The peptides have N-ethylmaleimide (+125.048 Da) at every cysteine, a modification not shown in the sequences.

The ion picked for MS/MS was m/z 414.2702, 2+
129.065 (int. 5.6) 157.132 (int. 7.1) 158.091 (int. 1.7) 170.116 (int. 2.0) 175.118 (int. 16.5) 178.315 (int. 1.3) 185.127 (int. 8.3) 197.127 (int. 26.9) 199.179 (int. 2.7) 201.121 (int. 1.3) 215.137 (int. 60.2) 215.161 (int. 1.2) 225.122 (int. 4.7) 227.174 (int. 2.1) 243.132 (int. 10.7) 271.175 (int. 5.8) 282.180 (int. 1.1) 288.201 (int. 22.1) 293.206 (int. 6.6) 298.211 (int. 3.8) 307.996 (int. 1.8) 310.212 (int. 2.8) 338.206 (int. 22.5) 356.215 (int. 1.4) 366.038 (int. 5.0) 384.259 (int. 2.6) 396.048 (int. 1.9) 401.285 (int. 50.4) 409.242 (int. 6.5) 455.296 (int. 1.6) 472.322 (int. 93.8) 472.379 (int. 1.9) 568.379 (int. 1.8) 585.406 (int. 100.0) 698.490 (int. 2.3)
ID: EILALLR
How sure: fair
Not ruled out: ELLALLR - speculative
I/L variants: identical fragment masses.
Neutral mass: 826.526 Da
Matched peaks, taking the likeliest candidate: 157.132: int. LA-CO, 158.091: y1-NH3, 175.118: y1, 185.127: int. LA, 199.179: int. IL-CO, 215.137: a2, 225.122: b2-H2O, 227.174: int. IL, 243.132: b2, 271.175: y2-NH3, 288.201: y2, 293.206: y5 2+, 298.211: int. ILA, 338.206: b3-H2O, 356.215: b3, 384.259: y3-NH3, 401.285: y3, 409.242: b4-H2O, 455.296: y4-NH3, 472.322: y4, 568.379: y5-NH3, 585.406: y5, 698.490: y6

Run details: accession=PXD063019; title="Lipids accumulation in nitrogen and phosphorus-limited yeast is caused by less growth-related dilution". The study's record names Yarrowia lipolytica and Rhodotorula toruloides. Conditions of this sample: strain: IFO0880; material: cells; method: label-free data-dependent acquisition, Orbitrap Fusion Lumos. enzyme=trypsin. The technique used to fragment the peptides was HCD.